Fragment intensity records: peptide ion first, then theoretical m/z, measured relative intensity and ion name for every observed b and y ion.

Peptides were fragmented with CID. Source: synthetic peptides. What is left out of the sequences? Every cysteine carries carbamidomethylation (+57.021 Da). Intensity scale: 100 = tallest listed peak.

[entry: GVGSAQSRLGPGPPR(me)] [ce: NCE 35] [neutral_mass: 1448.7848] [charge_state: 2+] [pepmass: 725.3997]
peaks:
286.187 ... 2% [y2+]
301.151 ... 1% [b4+]
354.214 ... 3% [y7++]
372.188 ... 2% [b5+]
383.240 ... 11% [y3+]
432.264 ... 3% [y8++]
440.262 ... 3% [y4+]
457.246 ... 1% [b10++]
475.780 ... 4% [y9++]
500.246 ... 2% [b6+]
505.773 ... 4% [b11++]
534.283 ... 4% [b12++]
537.314 ... 29% [y5+]
539.809 ... 2% [y10++]
575.328 ... 7% [y11++]
582.810 ... 3% [b13++]
587.278 ... 5% [b7+]
594.336 ... 43% [y6+]
618.844 ... 3% [y12++]
631.336 ... 4% [b14++]
647.355 ... 10% [y13++]
696.889 ... 27% [y14++]
707.420 ... 100% [y7+]
743.379 ... 18% [b8+]
856.464 ... 13% [b9+]
863.521 ... 1% [y8+]
913.485 ... 25% [b10+]
950.553 ... 2% [y9+]
1010.538 ... 5% [b11+]
1067.559 ... 31% [b12+]
1164.612 ... 2% [b13+]
1261.665 ... 10% [b14+]

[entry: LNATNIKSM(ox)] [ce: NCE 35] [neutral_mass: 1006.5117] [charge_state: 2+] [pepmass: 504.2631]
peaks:
166.053 ... 68% [y1+]
228.134 ... 60% [b2+]
253.085 ... 32% [y2+]
299.171 ... 32% [b3+]
355.181 ... 16% [y6++]
381.180 ... 72% [y3+]
390.700 ... 8% [y7++]
400.219 ... 20% [b4+]
421.740 ... 40% [b8++]
447.721 ... 16% [y8++]
494.264 ... 96% [y4+]
514.262 ... 4% [b5+]
608.307 ... 56% [y5+]
627.346 ... 16% [b6+]
709.355 ... 60% [y6+]
755.441 ... 24% [b7+]
780.392 ... 100% [y7+]
842.473 ... 40% [b8+]
894.435 ... 12% [y8+]

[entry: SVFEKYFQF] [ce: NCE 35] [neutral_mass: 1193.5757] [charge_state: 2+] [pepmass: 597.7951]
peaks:
187.108 ... 11% [b2+]
294.145 ... 12% [y2+]
296.160 ... 2% [b5++]
334.176 ... 8% [b3+]
366.689 ... 5% [y5++]
377.692 ... 2% [b6++]
431.211 ... 4% [y6++]
441.213 ... 11% [y3+]
451.226 ... 16% [b7++]
463.219 ... 14% [b4+]
504.745 ... 100% [y7++]
515.256 ... 87% [b8++]
554.279 ... 9% [y8++]
591.314 ... 4% [b5+]
604.277 ... 2% [y4+]
732.372 ... 14% [y5+]
754.377 ... 9% [b6+]
861.414 ... 15% [y6+]
901.445 ... 27% [b7+]
1008.483 ... 56% [y7+]
1029.504 ... 54% [b8+]

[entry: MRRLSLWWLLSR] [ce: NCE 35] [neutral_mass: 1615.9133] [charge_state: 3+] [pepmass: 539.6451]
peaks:
175.119 ... 9% [y1+]
222.629 ... 6% [b3++]
244.663 ... 5% [y4++]
262.151 ... 7% [y2+]
279.171 ... 2% [b4++]
288.149 ... 3% [b2+]
322.687 ... 6% [b5++]
337.703 ... 4% [y5++]
375.235 ... 29% [y3+]
379.229 ... 6% [b6++]
430.742 ... 4% [y6++]
444.250 ... 6% [b3+]
472.268 ... 12% [b7++]
487.285 ... 3% [y7++]
488.319 ... 56% [y4+]
530.801 ... 100% [y8++]
557.334 ... 8% [b4+]
565.308 ... 19% [b8++]
587.343 ... 2% [y9++]
621.850 ... 22% [b9++]
644.366 ... 4% [b5+]
665.393 ... 14% [y10++]
674.398 ... 45% [y5+]
678.392 ... 35% [b10++]
721.908 ... 29% [b11++]
743.444 ... 3% [y11++]
757.450 ... 2% [b6+]
860.478 ... 14% [y6+]
943.529 ... 1% [b7+]
973.562 ... 2% [y7+]
1060.594 ... 1% [y8+]
1173.678 ... 2% [y9+]